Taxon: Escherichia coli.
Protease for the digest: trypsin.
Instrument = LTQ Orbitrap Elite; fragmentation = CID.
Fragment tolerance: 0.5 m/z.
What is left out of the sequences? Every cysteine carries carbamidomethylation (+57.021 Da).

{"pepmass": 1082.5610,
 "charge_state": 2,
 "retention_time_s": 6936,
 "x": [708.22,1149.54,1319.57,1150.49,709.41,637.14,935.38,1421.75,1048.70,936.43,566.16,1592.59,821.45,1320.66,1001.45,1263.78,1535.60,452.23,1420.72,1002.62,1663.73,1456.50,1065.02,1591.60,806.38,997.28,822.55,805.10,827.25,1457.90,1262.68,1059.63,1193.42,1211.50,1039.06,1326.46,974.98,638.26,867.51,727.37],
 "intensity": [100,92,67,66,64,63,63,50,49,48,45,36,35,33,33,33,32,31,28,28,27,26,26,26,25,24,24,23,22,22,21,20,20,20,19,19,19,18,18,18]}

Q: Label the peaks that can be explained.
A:
- y4, 452.23
- y5 +N, 566.16
- y6 +A, 637.14
- y7 +A, 708.22
- y8 +I, 821.45
- y9 +N, 935.38
- y10 +L, 1048.70
- y11 +T, 1149.54
- y12 +L, 1262.68
- y13 +G, 1319.57
- y14 +T, 1420.72
- y16 +GN, 1591.60
- y20^2, 974.98
- y21^2 +E, 1039.06
- b15, 1456.50
- b8-17, 727.37
- b9-18, 827.25
- b11-18, 997.28
- b13-18, 1211.50
- b14-17, 1326.46
- y6 13C, 638.26
- y8 13C, 822.55
- y9 13C, 936.43
- y11 13C, 1150.49
- y13 13C, 1320.66

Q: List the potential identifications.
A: SEALTAGNTGLTLNIAANYGGR
Assignment confidence: confident

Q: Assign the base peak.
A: m/z 708.22 represents y7, namely the last 7 residues (AANYGGR), charge 1+.